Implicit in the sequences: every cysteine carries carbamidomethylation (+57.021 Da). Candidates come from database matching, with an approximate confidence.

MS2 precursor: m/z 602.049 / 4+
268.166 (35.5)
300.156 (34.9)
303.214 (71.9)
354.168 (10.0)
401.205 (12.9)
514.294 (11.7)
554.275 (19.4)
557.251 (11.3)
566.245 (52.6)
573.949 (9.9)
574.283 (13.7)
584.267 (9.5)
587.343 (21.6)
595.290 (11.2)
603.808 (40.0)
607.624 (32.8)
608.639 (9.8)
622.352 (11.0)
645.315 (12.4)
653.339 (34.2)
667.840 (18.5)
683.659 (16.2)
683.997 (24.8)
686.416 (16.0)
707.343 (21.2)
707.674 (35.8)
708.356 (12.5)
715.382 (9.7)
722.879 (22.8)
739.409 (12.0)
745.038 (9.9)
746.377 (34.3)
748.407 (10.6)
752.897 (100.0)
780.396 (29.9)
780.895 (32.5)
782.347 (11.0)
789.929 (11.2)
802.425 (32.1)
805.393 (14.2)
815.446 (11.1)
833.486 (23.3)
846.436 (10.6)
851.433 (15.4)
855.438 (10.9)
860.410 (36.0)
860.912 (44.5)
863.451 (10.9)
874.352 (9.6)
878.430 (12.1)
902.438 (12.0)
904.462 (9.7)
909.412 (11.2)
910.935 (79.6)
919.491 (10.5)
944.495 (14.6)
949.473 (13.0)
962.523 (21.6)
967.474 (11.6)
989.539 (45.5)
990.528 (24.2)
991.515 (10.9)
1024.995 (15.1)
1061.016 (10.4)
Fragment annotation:
303.21 y2
815.45 y6
944.50 y7
722.88 y12²⁺
780.40 y13²⁺
860.41 y14²⁺
573.95 y14³⁺
910.94 y15²⁺
607.62 y15³⁺
967.47 y16²⁺
645.32 y16³⁺
1025.00 y17²⁺
683.66 y17³⁺
707.34 y18³⁺
745.04 y19³⁺
514.29 y4-NH3
268.17 b3-H2O
300.16 internal LAD
401.21 internal TLAD
574.28 y14³⁺+i
684.00 y17³⁺+i
707.67 y18³⁺+i
780.90 y13²⁺+i
860.91 y14²⁺+i
Top hit: ATLADITCDSDGKIEHFIDKR
Match probability: 99%
Mods: only the fixed ones | Elemental formula: C102H165N29O36S | Intensity explained: 45% | Bond coverage: 11 of 20 | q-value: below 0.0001 | Taxon: Myxococcus xanthus | Residues the ladder does not order: A1-T2, S10-I14, H16-D19, K20-R21

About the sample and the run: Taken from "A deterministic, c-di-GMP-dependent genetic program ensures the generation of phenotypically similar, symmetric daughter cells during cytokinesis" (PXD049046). The sample was sourced from Myxococcus xanthus. The study asks how the diguanylate cyclase DmxA is recruited to the cell division site in Myxococcus xanthus and how its cytokinesis-timed c-di-GMP burst yields phenotypically similar daughter cells. Proximity labelling with miniTurbo-tagged baits (DmxA, FtsK) versus an sfGFP-miniTurbo control was used in cephalexin-treated cells to find divisome partners. Sample conditions: material: cells; treatment: biotin 100 µM and cephalexin 35 µg/ml; time: 4 h; medium: 1% CTT liquid medium; extract: streptavidin enrichment of biotinylated proteins, on-bead tryptic digest. Proteolysis was carried out with trypsin. Instrument = Orbitrap Exploris 480; fragmentation = HCD.